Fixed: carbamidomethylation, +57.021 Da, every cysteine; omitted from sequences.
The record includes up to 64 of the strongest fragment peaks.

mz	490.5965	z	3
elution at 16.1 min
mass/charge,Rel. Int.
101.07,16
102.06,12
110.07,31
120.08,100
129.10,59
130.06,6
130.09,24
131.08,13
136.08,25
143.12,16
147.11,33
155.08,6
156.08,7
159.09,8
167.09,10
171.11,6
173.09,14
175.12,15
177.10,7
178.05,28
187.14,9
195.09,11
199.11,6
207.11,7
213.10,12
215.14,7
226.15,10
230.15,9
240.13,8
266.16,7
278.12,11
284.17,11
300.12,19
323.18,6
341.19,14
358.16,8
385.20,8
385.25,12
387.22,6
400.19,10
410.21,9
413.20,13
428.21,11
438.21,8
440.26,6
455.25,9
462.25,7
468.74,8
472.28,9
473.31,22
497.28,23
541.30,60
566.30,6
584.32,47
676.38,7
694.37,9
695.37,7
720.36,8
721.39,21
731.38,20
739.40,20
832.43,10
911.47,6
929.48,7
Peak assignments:
mz,ion
147.11,y1+
284.17,y2+
341.19,y3+
440.26,y4+
497.28,y5+
584.32,y6+
731.38,y7+
832.43,y8+
929.48,y9+
226.15,b2+
428.21,b4+
541.30,b5+
739.40,b7+
129.10,y1-H2O+
130.09,y1-NH3+
266.16,y2-H2O+
323.18,y3-H2O+
566.30,y6-H2O+
911.47,y9-H2O+
721.39,b7-H2O+
167.09,GH-CO internal
171.11,PT-CO internal
195.09,GH internal
199.11,PT internal
300.12,PSD internal
413.20,PSDL internal
110.07,Imm-H
120.08,Imm-F
Suggested sequence: KPSDLPTFSGVGHK (99%)
Molecular formula: C66H104N18O20 | Error: +0.2 ppm | Backbone bonds with an ion: 11 of 13 | Neutral mass: 1468.768 Da

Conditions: Sample conditions: organism: Mus musculus infected with Toxoplasma gondii; material: serum; treatment: infection with T. gondii RH tachyzoites; time: 60 h post-infection; extract: immunoprecipitation with anti-ESA mouse serum, SDS-PAGE. Digestion: trypsin. Spectra from Q Exactive HF.